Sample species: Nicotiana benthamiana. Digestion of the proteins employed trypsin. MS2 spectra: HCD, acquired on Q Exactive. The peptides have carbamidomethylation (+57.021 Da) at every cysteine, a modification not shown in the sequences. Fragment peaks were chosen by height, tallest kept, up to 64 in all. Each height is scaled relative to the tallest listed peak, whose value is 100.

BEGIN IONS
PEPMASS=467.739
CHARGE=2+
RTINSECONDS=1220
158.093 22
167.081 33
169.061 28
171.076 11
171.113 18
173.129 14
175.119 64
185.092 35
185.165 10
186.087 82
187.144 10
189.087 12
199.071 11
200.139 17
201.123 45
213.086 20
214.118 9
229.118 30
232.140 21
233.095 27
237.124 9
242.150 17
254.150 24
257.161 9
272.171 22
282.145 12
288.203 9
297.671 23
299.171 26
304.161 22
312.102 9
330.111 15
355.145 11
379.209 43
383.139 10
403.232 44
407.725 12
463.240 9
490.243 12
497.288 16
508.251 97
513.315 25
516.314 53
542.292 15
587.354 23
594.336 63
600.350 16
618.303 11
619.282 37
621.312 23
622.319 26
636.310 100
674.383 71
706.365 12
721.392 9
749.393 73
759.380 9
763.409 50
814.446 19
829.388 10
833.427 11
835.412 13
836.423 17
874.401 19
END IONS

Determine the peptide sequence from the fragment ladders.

Neutral precursor mass: 933.463 Da, from m/z 467.739 at charge 2+.

y series (read from the C-terminus; start 19.018, water plus a proton):
y1 175.119: +156.101 = R
y2 232.140: +57.021 = G
y3 379.209: +147.069 = F
y4 508.251: +129.042 = E
y5 636.310: +128.059 = Q
y6 749.393: +113.083 = L/I
From the final y ion to the full peptide (MH+): 185.08 = a gap (could be A + N, or G + Q, in either order)

With a proton (1.007) as the starting point, the b ladder from the N-terminus reads:
b2 186.087: +185.080 = a gap (could be A + N, or G + Q, in either order)
b3 299.171: +113.084 = L/I

These steps get as far as {185.080}LQEFGR, leaving the gaps open. I and L are not distinguished.

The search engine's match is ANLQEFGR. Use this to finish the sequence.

AN weighs 185.080, for the gap of 185.080.
Calculated mass 933.467 Da; observed 933.463 Da.

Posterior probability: 99%
Annotation: 175.12: y1 +R | 232.14: y2 +G | 379.21: y3 +F | 508.25: y4 +E | 636.31: y5 +Q | 749.39: y6 +L | 186.09: b2 +AN | 299.17: b3 +L | 490.24: y4-H2O | 618.30: y5-H2O | 619.28: y5-NH3 | 169.06: b2-NH3 | 282.15: b3-NH3 | 158.09: a2